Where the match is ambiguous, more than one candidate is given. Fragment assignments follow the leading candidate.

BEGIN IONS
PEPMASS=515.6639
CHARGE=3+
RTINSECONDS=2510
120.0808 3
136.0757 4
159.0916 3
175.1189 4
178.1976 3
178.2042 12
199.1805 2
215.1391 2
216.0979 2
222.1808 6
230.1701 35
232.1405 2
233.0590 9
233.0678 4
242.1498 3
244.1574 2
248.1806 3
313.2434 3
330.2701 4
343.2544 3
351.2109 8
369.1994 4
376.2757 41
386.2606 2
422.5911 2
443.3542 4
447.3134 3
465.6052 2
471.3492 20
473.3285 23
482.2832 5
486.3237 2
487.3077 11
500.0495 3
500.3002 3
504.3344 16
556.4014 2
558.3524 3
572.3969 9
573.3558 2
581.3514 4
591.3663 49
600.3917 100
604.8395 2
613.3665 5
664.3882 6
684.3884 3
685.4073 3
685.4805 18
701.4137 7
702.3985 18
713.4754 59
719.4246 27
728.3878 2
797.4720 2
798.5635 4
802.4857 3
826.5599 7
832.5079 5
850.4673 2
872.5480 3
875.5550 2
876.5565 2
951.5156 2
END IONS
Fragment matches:
m/z 600.3917: b3
m/z 713.4754: b4
m/z 591.3663: y3
m/z 376.2757: y1
m/z 230.1701: tag ion
m/z 719.4246: y4
m/z 471.3492: b2
m/z 702.3985: y4-NH3
m/z 685.4805: a4
m/z 504.3344: y2
m/z 487.3077: y2-NH3
m/z 572.3969: a3
m/z 351.2109: y4-H2O^2
m/z 826.5599: b5
m/z 701.4137: y4-H2O
m/z 832.5079: y5
m/z 330.2701: a1
m/z 798.5635: a5
m/z 443.3542: a2
m/z 242.1498: IQ internal
m/z 486.3237: y2-H2O
m/z 216.0979: QS internal
m/z 244.1574: y2-NH3^2
m/z 573.3558: y3-H2O
Candidate: K(+229.16)LEIIQSQK(+229.16)
Estimated confidence: 95%
Not ruled out: -
Modified residues: a TMT 6/10/11-plex tag on K1 and a TMT 6/10/11-plex tag on K9
Chemical formula: C64[13C]8H127N15[15N]2O19
Error: -0.3 ppm
Bonds covered: 7 of 8
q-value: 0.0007
Source protein: Tyrosine-protein phosphatase non-receptor type 6 (Ptpn6, P29351)
Position in protein: 522-530
Species: Mus musculus
Order not shown by the fragments: K1-L2

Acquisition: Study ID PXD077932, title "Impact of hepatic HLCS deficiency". Organism of origin: Mus musculus. For digestion, trypsin was used. Acquisition details: instrument Orbitrap Fusion Lumos, fragmentation HCD.